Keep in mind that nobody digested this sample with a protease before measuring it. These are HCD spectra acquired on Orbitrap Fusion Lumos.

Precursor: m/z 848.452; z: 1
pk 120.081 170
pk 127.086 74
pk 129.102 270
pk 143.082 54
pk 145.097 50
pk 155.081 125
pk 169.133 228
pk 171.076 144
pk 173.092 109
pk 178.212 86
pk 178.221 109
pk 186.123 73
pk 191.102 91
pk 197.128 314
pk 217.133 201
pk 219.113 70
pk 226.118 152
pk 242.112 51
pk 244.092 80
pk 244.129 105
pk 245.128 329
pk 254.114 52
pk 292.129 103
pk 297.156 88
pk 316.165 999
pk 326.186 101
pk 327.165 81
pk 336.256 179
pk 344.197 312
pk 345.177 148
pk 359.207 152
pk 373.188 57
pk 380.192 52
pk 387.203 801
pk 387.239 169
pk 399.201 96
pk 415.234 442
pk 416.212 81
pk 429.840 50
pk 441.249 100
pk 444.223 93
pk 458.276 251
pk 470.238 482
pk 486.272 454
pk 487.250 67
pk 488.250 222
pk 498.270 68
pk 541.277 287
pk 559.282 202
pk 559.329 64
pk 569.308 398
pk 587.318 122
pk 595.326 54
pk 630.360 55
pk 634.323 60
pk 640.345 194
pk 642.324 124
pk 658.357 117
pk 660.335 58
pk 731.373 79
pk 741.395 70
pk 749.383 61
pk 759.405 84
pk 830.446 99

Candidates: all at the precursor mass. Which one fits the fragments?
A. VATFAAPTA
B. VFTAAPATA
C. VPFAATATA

Answer C: VPFAATATA.

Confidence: 0.99
Fragment assignments: 120.081 -> F immonium; 169.133 -> a2; 173.092 -> y2-H2O; 191.102 -> y2; 197.128 -> b2; 244.129 -> y3-H2O; 316.165 -> int. PFA; 344.197 -> b3; 345.177 -> y4-H2O; 387.203 -> int. PFAA; 387.239 -> a4; 415.234 -> b4; 416.212 -> y5-H2O; 458.276 -> a5; 486.272 -> b5; 487.250 -> y6-H2O; 488.250 -> int. PFAAT; 569.308 -> b6-H2O; 587.318 -> b6; 630.360 -> a7; 634.323 -> y7-H2O; 640.345 -> b7-H2O; 658.357 -> b7; 731.373 -> y8-H2O; 741.395 -> b8-H2O; 749.383 -> y8; 759.405 -> b8; 830.446 -> parent-H2O